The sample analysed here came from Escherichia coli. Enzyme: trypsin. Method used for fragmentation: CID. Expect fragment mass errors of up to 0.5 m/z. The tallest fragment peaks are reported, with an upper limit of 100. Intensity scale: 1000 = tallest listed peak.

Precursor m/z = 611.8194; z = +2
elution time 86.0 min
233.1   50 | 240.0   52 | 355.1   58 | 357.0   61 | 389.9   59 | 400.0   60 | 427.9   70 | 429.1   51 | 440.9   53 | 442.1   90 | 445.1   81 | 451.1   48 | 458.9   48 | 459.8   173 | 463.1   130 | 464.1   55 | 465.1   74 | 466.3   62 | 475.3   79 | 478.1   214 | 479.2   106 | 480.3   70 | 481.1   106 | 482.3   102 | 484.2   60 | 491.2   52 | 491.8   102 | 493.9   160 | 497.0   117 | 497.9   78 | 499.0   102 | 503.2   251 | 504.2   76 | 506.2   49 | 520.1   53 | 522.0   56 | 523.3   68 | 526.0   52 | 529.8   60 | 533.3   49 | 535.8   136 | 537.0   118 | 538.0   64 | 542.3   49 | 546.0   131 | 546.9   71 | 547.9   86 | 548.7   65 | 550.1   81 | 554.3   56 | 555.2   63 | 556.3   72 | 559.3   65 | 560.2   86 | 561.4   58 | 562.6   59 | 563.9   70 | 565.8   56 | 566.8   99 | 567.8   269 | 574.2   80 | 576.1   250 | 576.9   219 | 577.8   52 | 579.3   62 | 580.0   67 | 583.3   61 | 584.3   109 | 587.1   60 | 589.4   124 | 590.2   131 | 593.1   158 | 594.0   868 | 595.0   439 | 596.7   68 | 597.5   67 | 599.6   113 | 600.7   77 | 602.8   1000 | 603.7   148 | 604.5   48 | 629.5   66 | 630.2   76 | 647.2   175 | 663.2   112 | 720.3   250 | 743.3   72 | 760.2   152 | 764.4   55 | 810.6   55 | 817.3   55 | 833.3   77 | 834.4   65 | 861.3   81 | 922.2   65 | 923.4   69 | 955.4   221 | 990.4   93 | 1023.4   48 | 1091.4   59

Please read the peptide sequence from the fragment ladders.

Precursor record: m/z 611.8194 | charge 2+ | neutral mass 1221.624 Da.

The y series goes from the C-terminus, and its starting value is water plus a proton (19.018):
y2 233.1: +214.1 = a gap that could be D + V, or L/I + T
y4 463.1: +230.0 = a gap that could be D + D, or E + T, or M + V
y5 576.1: +113.0 = L/I
y6 663.2: +87.1 = S
y7 720.3: +57.1 = G
Whole peptide (MH+) minus the last y ion: 502.3 = an unread stretch

b ladder, read from the N-terminal end, beginning with a proton (1.007):
b(n) 503.2: +502.2 = an unread stretch
b(n) 560.2: +57.0 = G
b(n) 647.2: +87.0 = S
b(n) 760.2: +113.0 = L/I
b(n) 861.3: +101.1 = T
b(n) 990.4: +129.1 = E
b(n) 1091.4: +101.0 = T
Beyond the last b ion, up to the whole peptide (MH+, less water): 113.2 = L/I

The steps fix {502.2}GSLTETL, where a mass stands for residues that they leave open. I and L are not distinguished.

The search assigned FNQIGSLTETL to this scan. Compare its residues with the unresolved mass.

- FNQI: calculated 502.254, observed 502.2
The whole peptide comes to 1221.624 Da, against 1221.624 measured.

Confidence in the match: near certain, 99%
Assignments: 233.1: y2; 463.1: y4; 576.1: y5; 663.2: y6; 720.3: y7; 503.2: b4; 560.2: b5; 647.2: b6; 760.2: b7; 861.3: b8; 990.4: b9; 1091.4: b10; 445.1: y4-H2O; 542.3: b5-H2O; 630.2: b6-NH3; 743.3: b7-NH3; 602.8: parent-H2O^2; 464.1: y4 M+1; 504.2: b4 M+1